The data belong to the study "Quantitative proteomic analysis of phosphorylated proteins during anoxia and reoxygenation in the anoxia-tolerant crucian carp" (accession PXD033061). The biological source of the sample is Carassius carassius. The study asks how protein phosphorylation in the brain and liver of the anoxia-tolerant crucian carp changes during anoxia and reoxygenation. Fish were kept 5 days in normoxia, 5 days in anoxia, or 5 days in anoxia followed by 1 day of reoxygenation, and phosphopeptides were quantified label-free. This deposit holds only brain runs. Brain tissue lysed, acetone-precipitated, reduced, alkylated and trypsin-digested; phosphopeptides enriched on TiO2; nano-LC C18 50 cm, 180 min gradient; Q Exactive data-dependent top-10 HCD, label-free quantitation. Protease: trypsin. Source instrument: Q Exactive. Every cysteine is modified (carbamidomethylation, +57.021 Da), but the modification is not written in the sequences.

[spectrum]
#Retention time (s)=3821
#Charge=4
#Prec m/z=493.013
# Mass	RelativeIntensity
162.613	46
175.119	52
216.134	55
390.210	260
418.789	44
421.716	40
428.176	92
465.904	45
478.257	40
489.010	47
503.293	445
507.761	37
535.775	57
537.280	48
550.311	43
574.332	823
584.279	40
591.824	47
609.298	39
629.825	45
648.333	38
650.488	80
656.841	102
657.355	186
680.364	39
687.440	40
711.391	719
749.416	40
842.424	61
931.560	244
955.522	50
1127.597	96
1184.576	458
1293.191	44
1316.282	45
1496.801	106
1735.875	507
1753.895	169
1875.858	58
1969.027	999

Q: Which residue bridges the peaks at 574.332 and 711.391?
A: Observed difference: 137.059. Matching residue: histidine (H). Residue mass: 137.059.

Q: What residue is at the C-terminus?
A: Arginine (R).

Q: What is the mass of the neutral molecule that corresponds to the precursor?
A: By the relation M = (m/z − 1.00728) × 4, M is 1968.023 Da.

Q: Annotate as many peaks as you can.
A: 175.119 y1 +R, 390.210 y3 +SQ, 503.293 y4 +L, 574.332 y5 +A, 711.391 y6 +H, 842.424 y7 +M, 421.716 y7++, 955.522 y8 +L, 478.257 y8++, 535.775 y9++ +D, 1184.576 y10 +N, 656.841 y11++ +K, 1496.801 y13 +AL, 1753.895 y15 +QE, 216.134 b2 +SK, 657.355 b6, 507.761 b9++ +KND, 1127.597 b10 +L, 629.825 b11++ +M, 465.904 b12+++ +H, 584.279 y10-NH3++, 648.333 y11-NH3++, 1735.875 y15-H2O, 1969.027 precursor

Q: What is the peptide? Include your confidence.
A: {"SKQEALKNDLMHALSQR": 0.99}

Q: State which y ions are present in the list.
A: y1, y3, y4, y5, y6, y7, y8, y9, y10, y11, y13 and y15.

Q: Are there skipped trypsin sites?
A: 2 left uncut: after K2 and K7.

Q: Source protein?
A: F-actin-capping protein subunit beta (capzb, A0A6P6N4T5, Carassius auratus), residues 253 to 269.